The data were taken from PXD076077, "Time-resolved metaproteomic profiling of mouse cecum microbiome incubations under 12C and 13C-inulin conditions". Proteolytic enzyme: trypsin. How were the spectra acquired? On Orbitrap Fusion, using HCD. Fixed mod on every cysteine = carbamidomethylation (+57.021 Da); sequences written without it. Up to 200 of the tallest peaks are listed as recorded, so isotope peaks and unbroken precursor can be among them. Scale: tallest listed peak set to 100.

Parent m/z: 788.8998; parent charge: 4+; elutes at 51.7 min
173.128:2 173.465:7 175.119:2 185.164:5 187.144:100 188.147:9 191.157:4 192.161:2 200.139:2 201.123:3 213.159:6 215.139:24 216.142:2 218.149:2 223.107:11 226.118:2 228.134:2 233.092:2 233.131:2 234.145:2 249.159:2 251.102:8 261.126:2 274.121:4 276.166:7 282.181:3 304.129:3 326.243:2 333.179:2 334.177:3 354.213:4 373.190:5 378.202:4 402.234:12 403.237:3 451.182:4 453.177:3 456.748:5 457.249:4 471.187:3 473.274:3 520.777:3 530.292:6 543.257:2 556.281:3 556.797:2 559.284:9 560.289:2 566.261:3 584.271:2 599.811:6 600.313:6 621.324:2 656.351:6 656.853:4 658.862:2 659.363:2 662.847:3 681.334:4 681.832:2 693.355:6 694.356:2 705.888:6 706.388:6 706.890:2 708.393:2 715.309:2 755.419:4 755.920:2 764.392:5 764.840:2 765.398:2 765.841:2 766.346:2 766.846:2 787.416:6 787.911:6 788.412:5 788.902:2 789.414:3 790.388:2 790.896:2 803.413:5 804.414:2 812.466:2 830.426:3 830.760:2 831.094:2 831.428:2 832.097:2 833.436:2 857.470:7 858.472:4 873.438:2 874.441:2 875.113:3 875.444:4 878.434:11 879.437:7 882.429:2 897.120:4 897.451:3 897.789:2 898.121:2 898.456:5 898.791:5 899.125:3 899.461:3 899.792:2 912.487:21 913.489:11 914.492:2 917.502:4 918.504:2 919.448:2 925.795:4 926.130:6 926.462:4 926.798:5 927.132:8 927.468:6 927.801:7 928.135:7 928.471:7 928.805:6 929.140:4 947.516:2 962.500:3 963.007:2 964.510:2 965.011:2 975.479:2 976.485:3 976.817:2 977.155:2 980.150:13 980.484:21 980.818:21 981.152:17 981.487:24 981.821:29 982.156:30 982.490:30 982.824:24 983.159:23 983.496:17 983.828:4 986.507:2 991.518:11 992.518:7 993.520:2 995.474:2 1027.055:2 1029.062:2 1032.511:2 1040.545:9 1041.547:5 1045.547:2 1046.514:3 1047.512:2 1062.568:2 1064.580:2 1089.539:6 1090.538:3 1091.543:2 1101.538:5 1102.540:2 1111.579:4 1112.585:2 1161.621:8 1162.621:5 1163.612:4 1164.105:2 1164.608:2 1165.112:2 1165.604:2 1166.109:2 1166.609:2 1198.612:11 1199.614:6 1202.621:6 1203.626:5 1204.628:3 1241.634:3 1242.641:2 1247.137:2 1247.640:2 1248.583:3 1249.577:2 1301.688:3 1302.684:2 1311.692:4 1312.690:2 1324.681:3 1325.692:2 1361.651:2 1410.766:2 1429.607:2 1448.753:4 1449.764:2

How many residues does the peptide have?
The peptide has 30 residues.

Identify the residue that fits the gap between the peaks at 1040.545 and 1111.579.
For a gap of 71.034, the match is alanine (A), with residue mass 71.037.

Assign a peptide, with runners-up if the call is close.
TIYSAEYSDAKDADLVVISAGAPQKPGETR
Match probability: 0.99

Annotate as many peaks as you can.
187.144: a_2 | 215.139: b_2 | 980.818: y_28+++ M+2 | 980.484: y_28+++ M+1 | 912.487: y_8 | 981.152: y_28+++ M+3 | 980.150: y_28+++ | 223.107: y_4-NH3++ | 1198.612: y_12 | 913.489: y_8 M+1 | 559.284: y_5 | 1040.545: y_10 | 188.147: a_2 M+1 | 251.102: internal YS | 276.166: y_2 | 656.351: y_13++ | 599.811: y_12++ | 926.130: y_27+++ M+1 | 600.313: y_12++ M+1 | 705.888: y_14++ | 1199.614: y_12 M+1 | 706.388: y_14++ M+1 | 213.159: internal LV | 185.164: internal LV-CO | 456.748: y_8++ | 926.798: y_27+++ M+3 | 1041.547: y_10 M+1 | 926.462: y_27+++ M+2 | 1311.692: y_13 | 354.213: internal PQK | 457.249: y_8++ M+1 | 656.853: y_13++ M+1 | 755.419: y_15++ | 925.795: y_27+++ | 451.182: internal YSAE | 1111.579: y_11 | 378.202: b_3 | 520.777: y_10++ | 962.500: y_19++ | 201.123: internal IS | 914.492: y_8 M+2 | 1112.585: y_11 M+1 | 1312.690: y_13 M+1 | 560.289: y_5 M+1 | 226.118: internal PQ | 788.902: precursor++++ | 216.142: b_2 M+1 | 963.007: y_19++ M+1 | 706.890: y_14++ M+2 | 175.119: y_1 | 708.393: y_21+++ | 233.092: internal YS-H2O | 200.139: internal AK | 755.920: y_15++ M+1 | 173.128: internal IS-CO | 1410.766: y_14

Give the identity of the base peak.
The identity of the m/z 187.144 peak is a_2: the first 2 residues (TI), charge 1+, minus CO.

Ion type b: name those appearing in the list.
b2 and b3.